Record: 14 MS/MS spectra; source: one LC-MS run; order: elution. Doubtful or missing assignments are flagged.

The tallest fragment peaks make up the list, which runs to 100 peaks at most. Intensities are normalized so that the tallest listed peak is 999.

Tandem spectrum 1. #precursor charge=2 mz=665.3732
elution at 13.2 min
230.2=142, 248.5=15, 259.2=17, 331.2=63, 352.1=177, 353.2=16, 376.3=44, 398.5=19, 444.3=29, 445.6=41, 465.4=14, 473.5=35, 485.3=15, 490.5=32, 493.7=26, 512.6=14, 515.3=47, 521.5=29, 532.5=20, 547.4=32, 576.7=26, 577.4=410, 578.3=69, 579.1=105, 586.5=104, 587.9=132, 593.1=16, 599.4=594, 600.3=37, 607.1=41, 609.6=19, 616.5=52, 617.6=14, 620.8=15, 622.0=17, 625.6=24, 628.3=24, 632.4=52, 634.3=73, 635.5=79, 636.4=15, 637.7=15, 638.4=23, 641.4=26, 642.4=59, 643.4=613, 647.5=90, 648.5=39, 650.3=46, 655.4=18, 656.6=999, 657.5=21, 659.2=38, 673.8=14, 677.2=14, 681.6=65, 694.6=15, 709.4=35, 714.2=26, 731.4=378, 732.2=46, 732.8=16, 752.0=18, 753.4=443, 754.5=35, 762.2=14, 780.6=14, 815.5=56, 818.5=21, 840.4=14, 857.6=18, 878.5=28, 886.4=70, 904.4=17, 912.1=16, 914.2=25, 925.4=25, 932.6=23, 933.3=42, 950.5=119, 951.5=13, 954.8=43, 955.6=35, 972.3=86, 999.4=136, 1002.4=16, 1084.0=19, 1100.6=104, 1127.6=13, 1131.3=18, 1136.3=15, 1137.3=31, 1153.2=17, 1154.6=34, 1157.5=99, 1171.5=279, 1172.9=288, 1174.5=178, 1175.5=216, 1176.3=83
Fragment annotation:
b(1): 331.2
y(1): 376.3
b(2): 444.3
y(2): 490.5
b(3): 515.3
y(3): 577.4
y(3)+i: 578.3
b(4): 616.5
b(4)+i: 617.6
parent-18(2+): 656.6
y(4): 714.2
b(5): 753.4
b(5)+i: 754.5
y(5): 815.5
y(6): 886.4
y(7): 999.4
ID: [TMT6plex]-TLATDSNK[TMT6plex] + a sodium ion in place of a proton (+21.982 Da) (site open), probability 0.90
Neutral mass: 1328.732 Da

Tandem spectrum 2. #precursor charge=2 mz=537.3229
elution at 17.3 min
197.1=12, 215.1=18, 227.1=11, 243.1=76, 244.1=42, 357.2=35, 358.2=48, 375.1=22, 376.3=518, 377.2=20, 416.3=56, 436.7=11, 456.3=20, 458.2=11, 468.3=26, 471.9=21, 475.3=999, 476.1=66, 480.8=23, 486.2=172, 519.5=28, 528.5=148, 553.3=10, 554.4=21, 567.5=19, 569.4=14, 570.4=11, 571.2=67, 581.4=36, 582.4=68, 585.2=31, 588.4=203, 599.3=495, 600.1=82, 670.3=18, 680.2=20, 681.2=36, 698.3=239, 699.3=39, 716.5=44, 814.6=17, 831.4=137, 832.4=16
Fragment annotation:
a(2): 215.1
b(2): 243.1
y(1): 376.3
y(1)+i: 377.2
y(5)(2+): 416.3
b(4)-18: 468.3
y(2): 475.3
y(2)+i: 476.1
y(6)(2+): 480.8
b(4): 486.2
parent-18(2+): 528.5
b(5)-18: 581.4
y(3): 588.4
b(5): 599.3
b(5)+i: 600.1
b(6): 698.3
b(6)+i: 699.3
y(4): 716.5
y(5): 831.4
y(5)+i: 832.4
ID: IEDQIVK[TMT6plex], probability 0.98
Error: -1.7 ppm
Neutral mass: 1072.631 Da

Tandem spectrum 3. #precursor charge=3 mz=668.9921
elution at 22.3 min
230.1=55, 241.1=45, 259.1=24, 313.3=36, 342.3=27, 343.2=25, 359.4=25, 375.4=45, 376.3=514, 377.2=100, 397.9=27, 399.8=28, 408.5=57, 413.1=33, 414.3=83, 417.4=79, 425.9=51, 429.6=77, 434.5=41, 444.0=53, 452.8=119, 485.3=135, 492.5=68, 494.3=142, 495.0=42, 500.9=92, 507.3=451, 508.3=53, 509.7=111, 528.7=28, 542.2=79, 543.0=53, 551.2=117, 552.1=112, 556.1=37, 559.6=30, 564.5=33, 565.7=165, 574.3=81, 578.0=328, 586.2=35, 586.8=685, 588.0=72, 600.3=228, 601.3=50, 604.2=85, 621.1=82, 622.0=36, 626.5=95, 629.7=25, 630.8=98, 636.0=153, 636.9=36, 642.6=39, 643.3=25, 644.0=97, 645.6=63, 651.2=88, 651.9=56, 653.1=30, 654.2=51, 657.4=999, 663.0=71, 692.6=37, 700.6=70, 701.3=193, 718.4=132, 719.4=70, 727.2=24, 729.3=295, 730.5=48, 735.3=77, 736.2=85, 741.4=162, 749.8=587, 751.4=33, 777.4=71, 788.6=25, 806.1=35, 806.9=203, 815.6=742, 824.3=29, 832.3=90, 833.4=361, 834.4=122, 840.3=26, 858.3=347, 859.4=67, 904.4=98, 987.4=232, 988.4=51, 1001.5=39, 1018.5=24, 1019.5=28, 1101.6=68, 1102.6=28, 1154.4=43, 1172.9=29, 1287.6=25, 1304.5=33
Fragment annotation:
y(1): 376.3
y(1)+i: 377.2
b(2): 414.3
y(6)(2+): 452.8
b(3): 485.3
b(7)(2+): 494.3
y(7)-18(2+): 500.9
y(2): 507.3
y(2)+i: 508.3
y(7)(2+): 509.7
b(8)(2+): 551.2
y(8)(2+): 574.3
b(9)-18(2+): 578.0
b(9)(2+): 586.8
b(4): 600.3
b(4)+i: 601.3
y(4)-17: 701.3
y(4): 718.4
y(4)+i: 719.4
b(5): 729.3
b(5)+i: 730.5
b(12)(2+): 749.8
b(13)(2+): 815.6
y(13)(2+): 832.3
y(5): 833.4
y(5)+i: 834.4
b(6): 858.3
b(6)+i: 859.4
y(6): 904.4
b(7): 987.4
b(7)+i: 988.4
y(7): 1018.5
b(8): 1101.6
b(8)+i: 1102.6
b(10): 1287.6
ID: [TMT6plex]-LAADEEENADN[Ammonia-loss]NMK[TMT6plex], probability 0.50 or [TMT6plex]-LAADEEENADNN[Ammonia-loss]MK[TMT6plex], probability 0.25 or none of these, probability 0.25
Localization is not certain.
Neutral mass: 2003.954 Da

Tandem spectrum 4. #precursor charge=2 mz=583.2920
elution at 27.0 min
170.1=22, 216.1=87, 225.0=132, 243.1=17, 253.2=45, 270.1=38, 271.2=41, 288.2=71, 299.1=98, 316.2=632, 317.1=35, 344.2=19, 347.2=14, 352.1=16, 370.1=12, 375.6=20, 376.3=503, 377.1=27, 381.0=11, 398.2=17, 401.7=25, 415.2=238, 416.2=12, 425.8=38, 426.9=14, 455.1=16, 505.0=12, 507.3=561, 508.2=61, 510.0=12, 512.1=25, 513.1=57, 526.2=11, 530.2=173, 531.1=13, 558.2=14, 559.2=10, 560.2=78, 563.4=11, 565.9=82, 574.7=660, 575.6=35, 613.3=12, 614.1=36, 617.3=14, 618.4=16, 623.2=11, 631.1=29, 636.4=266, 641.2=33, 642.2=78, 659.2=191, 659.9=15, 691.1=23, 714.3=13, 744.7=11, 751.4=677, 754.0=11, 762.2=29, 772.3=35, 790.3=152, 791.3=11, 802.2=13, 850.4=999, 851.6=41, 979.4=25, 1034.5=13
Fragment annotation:
a(2): 288.2
b(2)-17: 299.1
b(2): 316.2
y(1): 376.3
y(1)+i: 377.1
b(3): 415.2
b(3)+i: 416.2
y(5)(2+): 425.8
y(2): 507.3
y(2)+i: 508.2
b(4)-18: 512.1
b(4): 530.2
b(4)+i: 531.1
parent-18(2+): 574.7
y(3): 636.4
b(5)-18: 641.2
b(5): 659.2
y(4): 751.4
b(6)-18: 772.3
b(6): 790.3
b(6)+i: 791.3
y(5): 850.4
y(6): 979.4
ID: WEVDEMK[TMT6plex], probability 0.99
Error: +0.6 ppm
Protein match: Calnexin (Canx, P35564)
Protein positions: 105-111
Neutral mass: 1164.569 Da

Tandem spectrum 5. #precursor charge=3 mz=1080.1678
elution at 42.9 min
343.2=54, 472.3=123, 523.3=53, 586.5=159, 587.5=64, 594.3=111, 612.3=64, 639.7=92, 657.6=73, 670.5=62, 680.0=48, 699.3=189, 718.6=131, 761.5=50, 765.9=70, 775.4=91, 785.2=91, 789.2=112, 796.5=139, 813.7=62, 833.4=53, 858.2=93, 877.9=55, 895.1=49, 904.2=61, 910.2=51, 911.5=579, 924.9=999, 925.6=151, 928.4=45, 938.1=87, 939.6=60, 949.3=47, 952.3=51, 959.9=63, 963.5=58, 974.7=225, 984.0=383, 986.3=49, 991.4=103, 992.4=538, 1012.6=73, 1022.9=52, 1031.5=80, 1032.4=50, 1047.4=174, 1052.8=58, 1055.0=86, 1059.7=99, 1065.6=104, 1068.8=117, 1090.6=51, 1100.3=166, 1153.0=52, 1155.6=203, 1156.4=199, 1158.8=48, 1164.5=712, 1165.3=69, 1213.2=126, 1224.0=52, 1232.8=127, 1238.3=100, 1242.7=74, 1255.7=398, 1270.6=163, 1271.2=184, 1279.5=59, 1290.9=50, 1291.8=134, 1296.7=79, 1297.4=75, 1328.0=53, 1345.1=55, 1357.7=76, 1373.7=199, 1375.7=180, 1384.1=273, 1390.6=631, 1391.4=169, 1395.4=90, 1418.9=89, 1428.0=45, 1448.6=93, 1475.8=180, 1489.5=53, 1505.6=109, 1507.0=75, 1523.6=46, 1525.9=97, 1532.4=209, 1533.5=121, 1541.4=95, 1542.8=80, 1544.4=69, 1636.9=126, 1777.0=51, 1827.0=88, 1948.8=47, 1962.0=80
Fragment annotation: no assignments
ID: unknown
Neutral mass: 3237.482 Da

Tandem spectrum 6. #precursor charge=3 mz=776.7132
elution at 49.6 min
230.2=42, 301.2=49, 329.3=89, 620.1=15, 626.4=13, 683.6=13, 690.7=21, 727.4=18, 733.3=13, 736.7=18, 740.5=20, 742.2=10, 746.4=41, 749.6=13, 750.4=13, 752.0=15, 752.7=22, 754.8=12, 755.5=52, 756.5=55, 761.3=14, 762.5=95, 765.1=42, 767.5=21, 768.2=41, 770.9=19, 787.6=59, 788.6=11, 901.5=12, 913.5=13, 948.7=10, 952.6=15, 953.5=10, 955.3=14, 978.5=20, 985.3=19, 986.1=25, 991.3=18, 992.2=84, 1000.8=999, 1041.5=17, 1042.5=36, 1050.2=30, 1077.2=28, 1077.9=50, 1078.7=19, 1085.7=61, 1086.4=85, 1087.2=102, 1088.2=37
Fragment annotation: no assignments
ID: unidentified
Neutral mass: 2327.118 Da

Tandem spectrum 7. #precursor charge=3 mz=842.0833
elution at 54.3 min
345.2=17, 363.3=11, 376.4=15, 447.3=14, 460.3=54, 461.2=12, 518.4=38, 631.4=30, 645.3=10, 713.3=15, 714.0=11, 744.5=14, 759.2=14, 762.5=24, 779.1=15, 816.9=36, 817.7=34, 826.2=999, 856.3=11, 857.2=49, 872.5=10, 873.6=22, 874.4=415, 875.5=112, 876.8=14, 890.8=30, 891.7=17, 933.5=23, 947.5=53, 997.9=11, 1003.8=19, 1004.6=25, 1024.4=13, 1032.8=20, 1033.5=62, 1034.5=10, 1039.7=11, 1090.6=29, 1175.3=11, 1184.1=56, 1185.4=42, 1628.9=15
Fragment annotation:
b(1): 345.2
y(2): 447.3
b(2): 460.3
b(2)+i: 461.2
y(3): 518.4
y(4): 631.4
b(4): 645.3
y(12)-18(2+): 816.9
y(12)(2+): 826.2
b(6): 874.4
b(6)+i: 875.5
b(13)(2+): 890.8
b(14)(2+): 947.5
y(16)(2+): 1033.5
y(17)(2+): 1090.6
ID: [TMT6plex]-DDANNDPQWSEEQLIAAK[TMT6plex] plus a sodium ion in place of a proton (+21.982 Da), site not determined, probability 0.90
Neutral mass: 2523.228 Da

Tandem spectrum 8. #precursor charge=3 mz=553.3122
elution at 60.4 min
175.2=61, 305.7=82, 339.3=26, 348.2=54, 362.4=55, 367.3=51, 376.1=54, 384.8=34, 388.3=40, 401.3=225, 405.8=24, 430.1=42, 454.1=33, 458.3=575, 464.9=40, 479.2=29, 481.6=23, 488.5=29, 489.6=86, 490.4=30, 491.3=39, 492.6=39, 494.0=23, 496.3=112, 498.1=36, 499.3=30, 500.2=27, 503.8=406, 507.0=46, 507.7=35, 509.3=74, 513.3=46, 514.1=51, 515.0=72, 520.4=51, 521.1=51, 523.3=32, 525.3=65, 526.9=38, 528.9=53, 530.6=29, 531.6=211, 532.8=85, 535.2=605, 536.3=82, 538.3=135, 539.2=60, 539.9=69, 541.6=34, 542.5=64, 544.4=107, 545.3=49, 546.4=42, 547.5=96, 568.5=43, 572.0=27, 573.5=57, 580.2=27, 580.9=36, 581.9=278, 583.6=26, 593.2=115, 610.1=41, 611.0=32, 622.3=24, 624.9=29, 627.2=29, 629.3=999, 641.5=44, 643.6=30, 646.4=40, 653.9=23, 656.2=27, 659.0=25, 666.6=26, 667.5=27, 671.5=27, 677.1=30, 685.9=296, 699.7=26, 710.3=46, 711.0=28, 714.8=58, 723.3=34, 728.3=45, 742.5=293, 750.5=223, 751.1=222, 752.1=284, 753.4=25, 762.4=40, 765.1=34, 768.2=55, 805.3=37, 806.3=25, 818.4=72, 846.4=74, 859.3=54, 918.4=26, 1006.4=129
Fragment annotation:
y(1): 175.2
b(3)(2+): 305.7
a(1): 339.3
b(1): 367.3
y(3): 401.3
b(2): 496.3
b(7)(2+): 503.8
y(4): 538.3
y(4)+i: 539.2
parent-18(3+): 547.5
y(10)(2+): 581.9
b(3)-17: 593.2
b(9)(2+): 629.3
b(10)(2+): 685.9
b(4): 723.3
b(11)(2+): 742.5
b(7): 1006.4
ID: [TMT6plex]-HENIIGINDIIR with a sodium ion in place of a proton (+21.982 Da) (unlocalised), probability 0.90
Neutral mass: 1656.915 Da

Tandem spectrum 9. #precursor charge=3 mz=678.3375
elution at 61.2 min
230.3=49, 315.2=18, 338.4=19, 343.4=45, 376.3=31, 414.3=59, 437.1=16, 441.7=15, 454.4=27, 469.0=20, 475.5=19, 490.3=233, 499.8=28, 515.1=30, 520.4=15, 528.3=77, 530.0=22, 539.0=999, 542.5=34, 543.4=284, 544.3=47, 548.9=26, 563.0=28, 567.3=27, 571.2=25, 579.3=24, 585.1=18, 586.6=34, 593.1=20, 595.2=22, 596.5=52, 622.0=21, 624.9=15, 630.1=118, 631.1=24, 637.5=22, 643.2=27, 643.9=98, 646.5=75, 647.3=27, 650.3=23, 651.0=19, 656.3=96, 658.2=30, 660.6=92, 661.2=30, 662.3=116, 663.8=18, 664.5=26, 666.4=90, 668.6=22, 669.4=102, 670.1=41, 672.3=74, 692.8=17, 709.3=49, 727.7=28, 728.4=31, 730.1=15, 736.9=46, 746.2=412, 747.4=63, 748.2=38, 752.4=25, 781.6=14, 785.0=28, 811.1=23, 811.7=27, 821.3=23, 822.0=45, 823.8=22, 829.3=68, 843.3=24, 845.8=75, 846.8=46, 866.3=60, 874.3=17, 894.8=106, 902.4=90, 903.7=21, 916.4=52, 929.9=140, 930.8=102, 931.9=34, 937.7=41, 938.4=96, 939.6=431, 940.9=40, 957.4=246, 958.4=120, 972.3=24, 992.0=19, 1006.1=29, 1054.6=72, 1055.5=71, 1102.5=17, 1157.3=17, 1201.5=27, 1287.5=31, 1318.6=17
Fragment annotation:
b(1): 343.4
b(2): 414.3
b(7)(2+): 490.3
b(3): 543.4
b(3)+i: 544.3
y(5): 579.3
y(11)(2+): 596.5
b(10)(2+): 643.9
y(6): 650.3
b(4)-18: 656.3
y(14)(2+): 746.2
y(16)(2+): 845.8
b(15)(2+): 894.8
b(16)(2+): 929.9
y(10): 1054.6
ID: [TMT6plex]-LAEMPADSGYPAYLGAR with a sodium ion in place of a proton (+21.982 Da) (unlocalised), probability 0.90
Neutral mass: 2031.991 Da

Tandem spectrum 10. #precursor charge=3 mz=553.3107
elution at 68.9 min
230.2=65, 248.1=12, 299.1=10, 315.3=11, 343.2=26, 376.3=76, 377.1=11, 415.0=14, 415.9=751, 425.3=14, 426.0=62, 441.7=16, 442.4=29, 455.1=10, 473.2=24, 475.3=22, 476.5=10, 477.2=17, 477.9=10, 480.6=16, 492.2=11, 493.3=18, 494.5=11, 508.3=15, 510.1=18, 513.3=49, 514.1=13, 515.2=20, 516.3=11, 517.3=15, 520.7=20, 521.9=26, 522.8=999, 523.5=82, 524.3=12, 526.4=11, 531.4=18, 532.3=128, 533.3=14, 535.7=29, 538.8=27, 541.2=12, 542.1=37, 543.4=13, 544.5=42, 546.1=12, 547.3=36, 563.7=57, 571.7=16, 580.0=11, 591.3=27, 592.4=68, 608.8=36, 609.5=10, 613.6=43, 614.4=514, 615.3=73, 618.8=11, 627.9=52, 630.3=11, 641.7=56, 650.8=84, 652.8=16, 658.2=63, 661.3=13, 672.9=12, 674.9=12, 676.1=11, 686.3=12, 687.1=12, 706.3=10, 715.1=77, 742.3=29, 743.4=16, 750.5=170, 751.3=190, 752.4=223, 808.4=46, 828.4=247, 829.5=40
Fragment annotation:
b(1): 343.2
y(1): 376.3
y(1)+i: 377.1
y(5)(2+): 415.9
b(2): 442.4
y(6)(2+): 473.2
y(2): 475.3
y(7)(2+): 522.8
y(3): 532.3
y(3)+i: 533.3
b(9)(2+): 592.4
y(9)(2+): 608.8
b(4): 614.4
b(4)+i: 615.3
b(6): 828.4
b(6)+i: 829.5
ID: [TMT6plex]-LVGDVDFEGVK[TMT6plex] and a sodium ion in place of a proton (+21.982 Da), position not fixed by the fragments, probability 0.90
Protein match: Bifunctional methylenetetrahydrofolate dehydrogenase/cyclohydrolase, mitochondrial (Mthfd2, P18155)
Protein positions: 289-299
Neutral mass: 1656.910 Da

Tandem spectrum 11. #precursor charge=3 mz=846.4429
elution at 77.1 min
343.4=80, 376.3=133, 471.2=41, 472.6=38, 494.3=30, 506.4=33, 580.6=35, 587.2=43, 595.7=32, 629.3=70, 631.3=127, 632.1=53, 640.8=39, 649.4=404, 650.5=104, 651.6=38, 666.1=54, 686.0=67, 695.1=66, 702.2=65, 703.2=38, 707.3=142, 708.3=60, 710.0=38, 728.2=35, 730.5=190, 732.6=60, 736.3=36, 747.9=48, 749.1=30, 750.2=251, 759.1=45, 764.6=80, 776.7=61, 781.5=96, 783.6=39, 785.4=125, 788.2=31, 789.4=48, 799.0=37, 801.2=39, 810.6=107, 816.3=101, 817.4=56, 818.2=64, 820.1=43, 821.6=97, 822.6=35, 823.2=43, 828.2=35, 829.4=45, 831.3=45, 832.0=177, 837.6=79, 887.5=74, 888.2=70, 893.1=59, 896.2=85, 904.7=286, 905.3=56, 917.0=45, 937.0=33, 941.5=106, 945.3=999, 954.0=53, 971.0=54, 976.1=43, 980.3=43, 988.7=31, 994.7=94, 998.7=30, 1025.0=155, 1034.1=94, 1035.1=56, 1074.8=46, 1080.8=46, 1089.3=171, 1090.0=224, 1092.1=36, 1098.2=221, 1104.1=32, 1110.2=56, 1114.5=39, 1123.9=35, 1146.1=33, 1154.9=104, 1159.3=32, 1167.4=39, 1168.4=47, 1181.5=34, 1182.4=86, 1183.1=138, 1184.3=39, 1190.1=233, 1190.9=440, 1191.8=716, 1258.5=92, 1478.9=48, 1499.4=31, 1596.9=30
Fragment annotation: no assignments
ID: unidentified
Neutral mass: 2536.307 Da

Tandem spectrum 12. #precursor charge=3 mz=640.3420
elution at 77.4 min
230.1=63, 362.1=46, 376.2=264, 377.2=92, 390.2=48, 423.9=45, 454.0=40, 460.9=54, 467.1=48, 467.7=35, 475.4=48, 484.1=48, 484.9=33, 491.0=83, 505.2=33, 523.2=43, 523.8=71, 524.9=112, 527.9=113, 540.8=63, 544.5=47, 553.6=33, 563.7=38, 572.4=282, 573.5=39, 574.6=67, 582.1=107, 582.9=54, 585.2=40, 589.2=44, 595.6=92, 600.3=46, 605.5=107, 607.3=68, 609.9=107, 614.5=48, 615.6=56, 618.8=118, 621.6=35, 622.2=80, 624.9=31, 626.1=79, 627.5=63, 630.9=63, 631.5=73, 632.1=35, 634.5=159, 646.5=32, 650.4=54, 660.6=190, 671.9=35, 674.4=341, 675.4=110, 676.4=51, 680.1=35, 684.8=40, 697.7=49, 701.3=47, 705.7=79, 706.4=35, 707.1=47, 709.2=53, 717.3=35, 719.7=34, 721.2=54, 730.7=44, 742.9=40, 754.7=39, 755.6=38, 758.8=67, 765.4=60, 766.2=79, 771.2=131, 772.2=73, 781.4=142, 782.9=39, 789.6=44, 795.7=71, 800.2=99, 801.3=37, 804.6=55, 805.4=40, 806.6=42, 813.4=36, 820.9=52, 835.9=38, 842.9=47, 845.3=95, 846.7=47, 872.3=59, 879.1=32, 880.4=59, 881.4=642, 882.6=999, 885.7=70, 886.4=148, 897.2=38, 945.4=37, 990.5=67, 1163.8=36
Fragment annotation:
y(1): 376.2
y(1)+i: 377.2
b(1): 390.2
y(7)(2+): 527.9
y(3): 572.4
y(3)+i: 573.5
parent-18(3+): 634.5
b(3): 650.4
b(10)(2+): 674.4
ID: [TMT6plex]-C[Carbamidomethyl]LFASGSPFEPVK[TMT6plex] with a sodium ion in place of a proton (+21.982 Da) (unlocalised), probability 0.90
Protein match: NAD-dependent malic enzyme, mitochondrial (Me2, Q99KE1)
Protein positions: 441-453
Neutral mass: 1918.004 Da

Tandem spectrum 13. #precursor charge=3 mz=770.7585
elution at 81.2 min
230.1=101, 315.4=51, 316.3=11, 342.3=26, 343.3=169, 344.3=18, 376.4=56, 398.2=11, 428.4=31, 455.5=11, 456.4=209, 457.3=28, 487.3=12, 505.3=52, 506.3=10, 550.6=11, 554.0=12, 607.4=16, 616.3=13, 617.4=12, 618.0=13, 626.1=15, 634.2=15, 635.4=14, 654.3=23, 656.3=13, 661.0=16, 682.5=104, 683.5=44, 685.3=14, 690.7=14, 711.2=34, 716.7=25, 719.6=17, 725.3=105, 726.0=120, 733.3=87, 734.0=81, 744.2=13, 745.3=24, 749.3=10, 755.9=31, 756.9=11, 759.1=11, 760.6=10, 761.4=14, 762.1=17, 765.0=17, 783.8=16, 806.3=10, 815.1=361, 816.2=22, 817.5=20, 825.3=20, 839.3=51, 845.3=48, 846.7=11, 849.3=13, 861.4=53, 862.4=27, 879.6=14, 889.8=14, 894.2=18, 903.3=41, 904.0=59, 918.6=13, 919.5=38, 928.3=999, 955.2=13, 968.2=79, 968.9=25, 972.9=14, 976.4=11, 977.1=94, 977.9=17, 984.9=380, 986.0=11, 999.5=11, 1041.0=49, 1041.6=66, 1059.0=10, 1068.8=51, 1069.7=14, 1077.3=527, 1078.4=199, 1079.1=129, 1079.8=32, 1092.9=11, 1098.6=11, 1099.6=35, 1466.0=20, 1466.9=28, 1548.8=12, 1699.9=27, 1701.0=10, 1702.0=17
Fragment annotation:
a(1): 315.4
b(1): 343.3
y(1): 376.4
a(2): 428.4
b(2): 456.4
b(2)+i: 457.3
y(2): 505.3
y(2)+i: 506.3
b(4): 682.5
b(4)+i: 683.5
b(11)(2+): 725.3
y(11)(2+): 733.3
y(12)(2+): 815.1
a(5): 817.5
b(13)(2+): 839.3
y(5): 861.4
y(5)+i: 862.4
y(14)(2+): 928.3
b(15)(2+): 968.2
y(15)(2+): 984.9
y(7): 1099.6
ID: [TMT6plex]-LLPEYPGVLSEVQEEK[TMT6plex] + a sodium ion in place of a proton (+21.982 Da) (site open), probability 0.90
Protein match: Dihydrofolate reductase (Dhfr, P00375)
Protein positions: 159-174
Neutral mass: 2309.254 Da

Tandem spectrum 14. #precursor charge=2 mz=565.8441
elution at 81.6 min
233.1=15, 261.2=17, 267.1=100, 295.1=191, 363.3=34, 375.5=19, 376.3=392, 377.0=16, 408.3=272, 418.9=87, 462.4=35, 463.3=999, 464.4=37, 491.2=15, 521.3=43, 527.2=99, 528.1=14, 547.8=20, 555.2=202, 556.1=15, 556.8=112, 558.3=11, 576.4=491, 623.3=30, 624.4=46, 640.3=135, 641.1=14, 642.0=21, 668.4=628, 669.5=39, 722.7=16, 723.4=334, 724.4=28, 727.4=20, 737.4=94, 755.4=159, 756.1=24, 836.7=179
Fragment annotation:
a(2): 267.1
b(2): 295.1
y(1): 376.3
b(3): 408.3
y(5)(2+): 418.9
y(2): 463.3
y(2)+i: 464.4
b(4): 555.2
b(4)+i: 556.1
parent-18(2+): 556.8
y(3): 576.4
b(5): 668.4
b(5)+i: 669.5
y(4): 723.4
y(4)+i: 724.4
b(6)-18: 737.4
b(6): 755.4
y(5): 836.7
ID: FFLFLSK[TMT6plex], probability 0.99
Error: -0.2 ppm
Protein match: Spectrin alpha chain, erythrocytic 1 (Spta1, P08032)
Protein positions: 1289-1295
Neutral mass: 1129.674 Da

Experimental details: The study's record names Homo sapiens and Mus musculus. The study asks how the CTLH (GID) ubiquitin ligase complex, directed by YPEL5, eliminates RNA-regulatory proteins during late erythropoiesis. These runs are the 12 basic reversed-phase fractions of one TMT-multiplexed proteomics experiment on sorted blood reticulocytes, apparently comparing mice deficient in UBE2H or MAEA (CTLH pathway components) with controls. Sample conditions: material: sorted blood reticulocytes; method: TMT multiplexed, SPS-MS3 with FAIMS; fraction: BPRP fraction 05. Proteins were digested with trypsin. The data were collected using CID fragmentation. MS2 resolution: low (0.5 m/z tolerance).